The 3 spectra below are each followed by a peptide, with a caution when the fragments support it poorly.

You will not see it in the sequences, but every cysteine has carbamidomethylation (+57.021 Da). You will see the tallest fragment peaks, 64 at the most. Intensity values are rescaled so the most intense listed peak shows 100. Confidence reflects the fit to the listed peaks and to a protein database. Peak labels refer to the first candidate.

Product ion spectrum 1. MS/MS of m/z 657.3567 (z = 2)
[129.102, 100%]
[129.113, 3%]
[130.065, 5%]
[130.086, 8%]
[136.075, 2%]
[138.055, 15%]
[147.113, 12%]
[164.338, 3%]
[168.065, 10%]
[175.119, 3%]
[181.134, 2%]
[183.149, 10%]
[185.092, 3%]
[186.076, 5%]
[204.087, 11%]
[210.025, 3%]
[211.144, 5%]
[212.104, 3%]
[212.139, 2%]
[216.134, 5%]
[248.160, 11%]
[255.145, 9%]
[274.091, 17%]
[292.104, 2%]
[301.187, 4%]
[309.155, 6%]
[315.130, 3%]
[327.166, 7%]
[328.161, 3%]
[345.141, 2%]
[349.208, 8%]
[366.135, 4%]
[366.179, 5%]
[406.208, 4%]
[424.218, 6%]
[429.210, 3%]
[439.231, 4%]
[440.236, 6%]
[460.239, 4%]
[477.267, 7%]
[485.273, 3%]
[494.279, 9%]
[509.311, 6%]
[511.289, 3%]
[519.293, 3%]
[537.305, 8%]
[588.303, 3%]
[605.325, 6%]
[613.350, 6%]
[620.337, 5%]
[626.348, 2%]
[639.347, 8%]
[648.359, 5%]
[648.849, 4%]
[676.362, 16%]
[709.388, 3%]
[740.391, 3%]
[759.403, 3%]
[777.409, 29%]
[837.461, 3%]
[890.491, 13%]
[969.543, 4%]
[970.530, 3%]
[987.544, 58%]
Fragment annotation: y1-H2O = 129.102, y9 = 987.544, y7 = 777.409, y6 = 676.362, y8 = 890.491, y1 = 147.113, y2 = 248.160, internal PL-CO = 183.149, y9(2+) = 494.279, y1-NH3 = 130.086, b5 = 537.305, internal PLTAQQ = 639.347, y3 = 349.208, b3 = 327.166, y4 = 477.267, a5 = 509.311, y5 = 605.325, b3-H2O = 309.155, b4 = 424.218, internal SK = 216.134, internal PL = 211.144, b6-H2O = 620.337, y9-H2O = 969.543, prec-NH3(2+) = 648.849, b4-H2O = 406.208, y4-NH3 = 460.239, b7 = 709.388, y9-H2O(2+) = 485.273, internal AQQ = 328.161, internal TAQQ = 429.210, y7-H2O = 759.403, y5-NH3 = 588.303, internal PLTAQ = 511.289, b5-H2O = 519.293
Plausible peptides:
1. [Glu->pyro-Glu]-ESKPLTAQQTTK (confidence 75%)
Neutral mass: 1312.699 Da

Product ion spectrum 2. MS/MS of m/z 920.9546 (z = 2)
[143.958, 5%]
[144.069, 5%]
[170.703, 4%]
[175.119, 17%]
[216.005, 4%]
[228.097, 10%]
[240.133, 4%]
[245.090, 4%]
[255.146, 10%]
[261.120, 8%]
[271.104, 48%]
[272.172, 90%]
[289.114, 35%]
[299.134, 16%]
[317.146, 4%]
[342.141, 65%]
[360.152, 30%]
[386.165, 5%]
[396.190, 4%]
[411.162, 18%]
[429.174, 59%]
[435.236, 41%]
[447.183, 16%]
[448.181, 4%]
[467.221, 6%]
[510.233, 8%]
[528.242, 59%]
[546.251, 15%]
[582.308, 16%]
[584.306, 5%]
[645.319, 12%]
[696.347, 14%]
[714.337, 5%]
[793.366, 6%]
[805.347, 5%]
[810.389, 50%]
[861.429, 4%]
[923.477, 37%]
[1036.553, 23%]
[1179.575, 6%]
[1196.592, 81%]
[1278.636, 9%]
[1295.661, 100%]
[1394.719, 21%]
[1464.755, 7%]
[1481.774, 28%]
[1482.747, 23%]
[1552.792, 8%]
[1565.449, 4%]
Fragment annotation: y10 = 1295.661, y2 = 272.172, y9 = 1196.592, b4-H2O = 342.141, b6-H2O = 528.242, b5-H2O = 429.174, y6 = 810.389, b3-H2O = 271.104, y3 = 435.236, y7 = 923.477, b3 = 289.114, b4 = 360.152, y12 = 1481.774, y8 = 1036.553, y11 = 1394.719, y1 = 175.119, y4 = 582.308, b5 = 447.183, b6 = 546.251, y5 = 696.347, b7 = 645.319, y2-NH3 = 255.146, y10-NH3 = 1278.636, y13 = 1552.792, a3 = 261.120, y6-NH3 = 793.366, y9-NH3 = 1179.575, b8 = 805.347, internal GTAS = 317.146
Plausible peptides:
1. [Carbamyl]-SGTASVVCLLNNFYPR (confidence 90%)
Neutral mass: 1839.895 Da

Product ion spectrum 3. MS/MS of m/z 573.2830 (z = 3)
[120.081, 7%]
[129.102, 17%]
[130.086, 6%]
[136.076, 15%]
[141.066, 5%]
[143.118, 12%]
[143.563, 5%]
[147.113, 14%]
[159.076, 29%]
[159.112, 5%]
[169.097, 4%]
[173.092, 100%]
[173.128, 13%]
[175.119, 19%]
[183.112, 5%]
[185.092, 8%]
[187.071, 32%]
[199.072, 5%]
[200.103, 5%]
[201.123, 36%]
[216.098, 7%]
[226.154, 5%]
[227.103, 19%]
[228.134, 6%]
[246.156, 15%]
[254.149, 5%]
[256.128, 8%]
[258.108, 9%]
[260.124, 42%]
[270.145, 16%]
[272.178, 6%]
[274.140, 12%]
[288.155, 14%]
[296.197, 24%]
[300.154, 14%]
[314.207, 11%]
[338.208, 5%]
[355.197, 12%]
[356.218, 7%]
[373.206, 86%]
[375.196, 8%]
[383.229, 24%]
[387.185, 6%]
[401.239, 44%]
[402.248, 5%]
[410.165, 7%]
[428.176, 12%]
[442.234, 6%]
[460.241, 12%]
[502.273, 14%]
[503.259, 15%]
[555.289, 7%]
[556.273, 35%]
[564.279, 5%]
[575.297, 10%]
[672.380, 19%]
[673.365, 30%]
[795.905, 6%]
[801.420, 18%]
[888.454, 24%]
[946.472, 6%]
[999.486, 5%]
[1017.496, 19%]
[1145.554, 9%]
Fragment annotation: b2 = 187.071, y6 = 673.365, a2 = 159.076, y8 = 888.454, y1 = 175.119, y9 = 1017.496, y7 = 801.420, internal LSS-H2O = 270.145, y2 = 246.156, y4 = 503.259, internal LSS = 288.155, b3 = 300.154, internal SSV = 274.140, y10 = 1145.554, internal SSV-H2O = 256.128, y3 = 375.196, b4 = 387.185, y10-H2O(2+) = 564.279, y9-H2O = 999.486
Plausible peptides:
1. DALSSVQESQVAQQ[Deamidated]AR (confidence 80%)
2. DALSSVQESQ[Deamidated]VAQQAR (confidence 15%)
Same sequence; the site is what is uncertain.
Neutral mass: 1716.827 Da

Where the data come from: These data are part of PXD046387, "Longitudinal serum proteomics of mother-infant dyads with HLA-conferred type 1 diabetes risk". Organism of origin: Homo sapiens. The sample: material: serum; clinical group: HLA-conferred type 1 diabetes risk; time: time of delivery. Enzyme used for proteolysis: trypsin. The mass spectrometer used was Q Exactive HF, with HCD as the fragmentation method.